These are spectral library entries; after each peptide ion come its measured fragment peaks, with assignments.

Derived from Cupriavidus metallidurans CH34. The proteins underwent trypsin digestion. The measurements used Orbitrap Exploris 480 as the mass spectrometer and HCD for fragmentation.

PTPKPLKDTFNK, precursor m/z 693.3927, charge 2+
  [147.112,12] y1
  [169.097,6]
  [171.113,31] a2
  [175.118,3]
  [181.097,18] b2-H2O
  [183.149,3] int(PL-CO)
  [185.166,2]
  [199.107,19] b2
  [209.092,13]
  [211.144,4] int(PL)
  [223.107,13]
  [226.121,5]
  [226.154,65] int(PK)
  [244.129,4] y2-NH3
  [261.156,11] y2
  [282.180,3]
  [309.192,3] int(TPK-H2O)
  [327.204,6] int(TPK)
  [337.186,5]
  [339.239,6] int(KPL)
  [351.202,3]
  [385.216,3]
  [397.210,4]
  [408.225,3] y3
  [454.264,4] int(PLKD)
  [473.258,2] y8-NH3++
  [481.253,2]
  [481.769,15] y8++
  [509.272,13] y4
  [526.256,3]
  [545.816,7] y9++
  [564.384,2] int(PKPLK)
  [585.826,3] y10-NH3++
  [594.343,22] y10++
  [624.303,7] y5
  [641.350,3]
  [644.870,7] y11++
  [649.856,23]
  [671.365,2]
  [675.374,2]
  [679.415,2] int(PKPLKD)
  [684.380,5] parent-H2O++
  [702.379,8] int(PLKDTF)
  [752.390,10] y6
  [780.459,3]
  [816.428,9]
  [817.419,7]
  [818.407,2]
  [834.438,4]
  [865.483,5] y7
  [885.407,4]
  [927.521,6]
  [944.523,10] y8-H2O
  [945.513,15] y8-NH3
  [962.276,4]
  [962.530,100] y8
  [996.443,3]
  [1041.554,4]
  [1090.615,8] y9
  [1152.609,3]
  [1169.667,2] y10-H2O
  [1170.659,4] y10-NH3
  [1187.676,25] y10
  [1298.695,3]
Estimated confidence: 0.99

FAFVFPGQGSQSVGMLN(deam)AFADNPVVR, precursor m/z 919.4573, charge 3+
  [191.118,14] a2
  [197.128,6] int(PV)
  [201.123,7] int(LN(deam)-CO)
  [217.136,6]
  [219.113,41] b2
  [219.149,13] int(FV-CO)
  [229.117,10] int(LN(deam))
  [247.142,9] int(FV)
  [274.188,6] y2
  [283.139,14] int(PGQ)
  [295.144,8]
  [300.157,5] int(LN(deam)A)
  [302.153,5] int(FPG)
  [318.180,14] int(AFV)
  [321.159,18]
  [334.140,6] int(N(deam)AF)
  [340.160,8] int(PGQG)
  [366.181,69] b3
  [394.219,8]
  [420.230,5]
  [427.195,7] int(PGQGS)
  [430.205,6] int(FPGQ)
  [437.256,19] a4
  [444.219,5]
  [453.283,6] y4-NH3
  [465.249,32] b4
  [468.229,7]
  [470.309,22] y4
  [513.251,8]
  [537.244,7]
  [555.250,14] int(PGQGSQ)
  [567.310,9]
  [568.306,5]
  [584.350,68] y5
  [612.319,14] b5
  [624.275,10]
  [642.288,10]
  [699.381,24] y6
  [702.328,5]
  [723.341,10]
  [741.355,6]
  [753.347,5]
  [770.415,40] y7
  [771.405,20]
  [772.377,6]
  [780.369,5]
  [798.373,15]
  [853.420,5]
  [917.483,73] y8
  [929.425,10]
  [945.443,6]
  [960.491,5]
  [988.520,41] y9
  [1042.503,8]
  [1045.544,5]
  [1086.519,11] y10-NH3
  [1103.548,100] y10
  [1216.632,27] y11
  [1347.675,5] y12
  [1348.678,6] y12 isotope
  [1404.708,32] y13
  [1409.681,5] b14
  [1504.773,5]
  [1590.800,5] y15
Estimated confidence: 0.99

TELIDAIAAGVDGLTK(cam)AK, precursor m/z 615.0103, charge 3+
  [157.097,4] int(GV)
  [157.133,9] int(AI-CO)
  [159.076,6] int(DA-CO)
  [168.065,11]
  [169.097,5]
  [171.112,3] int(GL)
  [175.118,5]
  [185.092,12]
  [185.128,13] int(AI)
  [186.123,9]
  [187.071,9] int(DA)
  [199.180,21] int(LI-CO)
  [200.103,5] int(AAG)
  [203.102,83] a2
  [213.086,5] b2-H2O
  [215.139,4] int(LT)
  [218.150,7] y2
  [227.175,9] int(LI)
  [229.118,12] int(ID)
  [231.097,100] b2
  [256.165,7] int(AIA)
  [270.144,7]
  [272.161,4] int(GLT)
  [284.197,7]
  [287.172,4] int(TK(cam))
  [300.155,40] int(IDA)
  [326.171,5] b3-H2O
  [329.145,6] int(GVDG)
  [342.202,14] int(LID)
  [344.181,22] b3
  [371.192,16] int(DAIA)
  [385.247,7]
  [395.226,3] y7++
  [403.267,11] y3
  [413.241,17] int(LIDA)
  [439.256,3] b4-H2O
  [442.229,7]
  [473.272,4] y9++
  [484.278,5]
  [504.314,21] y4
  [508.790,4] y10++
  [512.226,3]
  [530.245,7]
  [544.310,5] y11++
  [554.284,3] b5-H2O
  [555.309,3]
  [572.297,4] b5
  [598.313,4]
  [625.320,6] b6-H2O
  [643.332,15] b6
  [674.419,30] y6
  [756.417,4] b7
  [771.440,3] y7-H2O
  [789.446,40] y7
  [799.428,6]
  [870.473,4]
  [888.513,9] y8
  [941.499,3]
  [945.535,41] y9
  [1002.540,4]
  [1016.572,35] y10
  [1087.609,45] y11
  [1200.693,6] y12
  [1386.755,4] y14
Estimated confidence: 0.85